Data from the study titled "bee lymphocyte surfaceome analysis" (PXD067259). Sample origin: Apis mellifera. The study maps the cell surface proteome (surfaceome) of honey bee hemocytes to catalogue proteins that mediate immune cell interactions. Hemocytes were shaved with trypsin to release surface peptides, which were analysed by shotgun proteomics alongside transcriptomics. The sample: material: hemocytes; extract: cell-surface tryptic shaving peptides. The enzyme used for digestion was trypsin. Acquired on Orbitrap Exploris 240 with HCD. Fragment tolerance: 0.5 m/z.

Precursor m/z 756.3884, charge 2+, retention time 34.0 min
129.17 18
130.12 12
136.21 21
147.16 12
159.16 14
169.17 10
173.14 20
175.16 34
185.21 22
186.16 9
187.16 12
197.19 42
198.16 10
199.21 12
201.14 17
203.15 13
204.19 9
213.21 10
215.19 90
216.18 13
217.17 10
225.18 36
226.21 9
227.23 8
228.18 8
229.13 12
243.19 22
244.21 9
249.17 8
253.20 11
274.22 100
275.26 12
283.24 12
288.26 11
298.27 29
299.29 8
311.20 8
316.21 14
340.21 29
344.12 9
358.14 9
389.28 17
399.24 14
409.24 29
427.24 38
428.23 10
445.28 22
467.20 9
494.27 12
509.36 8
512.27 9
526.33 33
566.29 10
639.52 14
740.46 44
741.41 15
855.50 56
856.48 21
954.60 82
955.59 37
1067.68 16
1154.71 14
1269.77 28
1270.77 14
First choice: EIDSIVDTIHDVR
Match confidence: 0.99
Theoretical neutral mass: 1510.7627 Da | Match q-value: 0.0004 | Protein match: glutathione transferase (LOC552283, A0A7M7L0F8) | Observed mass: 1510.762 Da | Peptide ends: one end was not made by the enzyme | Order not fixed by the main ion series: E1-I2, T8-I9
Fragment matches: y1 175.16, y2 274.22, y3 389.28, y4 526.33, y6 740.46, y7 855.50, y8 954.60, y9 1067.68, y10 1154.71, y11 1269.77, b2 243.19, b3 358.14, b4 445.28, b2-H2O 225.18, b3-H2O 340.21, b4-H2O 427.24, a2 215.19, y5 or b6-H2O 639.52, b4-H2O iso1 428.23, y6 iso1 741.41, y7 iso1 856.48, y8 iso1 955.59, y11 iso1 1270.77